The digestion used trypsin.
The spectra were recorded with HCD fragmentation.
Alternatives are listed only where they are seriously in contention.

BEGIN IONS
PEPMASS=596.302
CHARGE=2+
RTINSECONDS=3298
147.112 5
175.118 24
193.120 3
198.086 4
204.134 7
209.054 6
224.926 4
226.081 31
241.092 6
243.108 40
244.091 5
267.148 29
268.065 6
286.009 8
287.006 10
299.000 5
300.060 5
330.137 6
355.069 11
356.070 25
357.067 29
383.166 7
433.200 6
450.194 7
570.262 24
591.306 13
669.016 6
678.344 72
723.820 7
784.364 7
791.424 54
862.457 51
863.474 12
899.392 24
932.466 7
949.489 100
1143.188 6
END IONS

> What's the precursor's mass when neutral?
From (m/z − 1.00728) × 2 we get 1190.589 Da.

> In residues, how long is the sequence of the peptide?
11 residues in total.

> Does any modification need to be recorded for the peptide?
No, none.

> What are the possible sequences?
NQSALSSSIER, probability 99%

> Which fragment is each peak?
175.118 (y1); 591.306 (y5); 678.344 (y6); 791.424 (y7); 862.457 (y8); 949.489 (y9); 243.108 (b2); 330.137 (b3); 932.466 (y9-NH3); 226.081 (b2-NH3); 383.166 (b4-H2O)

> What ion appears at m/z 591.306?
The ion y5 gives the peak at m/z 591.306; it corresponds to the last 5 residues (SSIER), charge 1+.

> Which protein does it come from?
Flagellin (fliC, P04949, Escherichia coli), residues 21 to 31.

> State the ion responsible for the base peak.
The peak at m/z 949.489 is assigned to y9, which represents the last 9 residues (SALSSSIER), charge 1+.

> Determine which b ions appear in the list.
b2 and b3.